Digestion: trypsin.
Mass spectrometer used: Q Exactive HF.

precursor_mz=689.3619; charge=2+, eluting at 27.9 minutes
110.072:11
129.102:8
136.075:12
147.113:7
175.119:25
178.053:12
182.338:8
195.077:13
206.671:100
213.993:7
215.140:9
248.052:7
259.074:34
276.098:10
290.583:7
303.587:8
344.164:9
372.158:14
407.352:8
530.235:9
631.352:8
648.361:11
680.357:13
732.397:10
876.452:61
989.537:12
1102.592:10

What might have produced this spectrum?
QM(ox)LLGSTASNLAR
Certainty: 99%

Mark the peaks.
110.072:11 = unknown
129.102:8 = unknown
136.075:12 = unknown
147.113:7 = unknown
175.119:25 = y(1)
178.053:12 = unknown
182.338:8 = unknown
195.077:13 = unknown
206.671:100 = unknown
213.993:7 = unknown
215.140:9 = unknown
248.052:7 = unknown
259.074:34 = b(2)-NH3
276.098:10 = b(2)
290.583:7 = unknown
303.587:8 = unknown
344.164:9 = unknown
372.158:14 = b(3)-NH3
407.352:8 = unknown
530.235:9 = unknown
631.352:8 = y(6)
648.361:11 = unknown
680.357:13 = prec-H2O++
732.397:10 = y(7)
876.452:61 = y(9)
989.537:12 = y(10)
1102.592:10 = unknown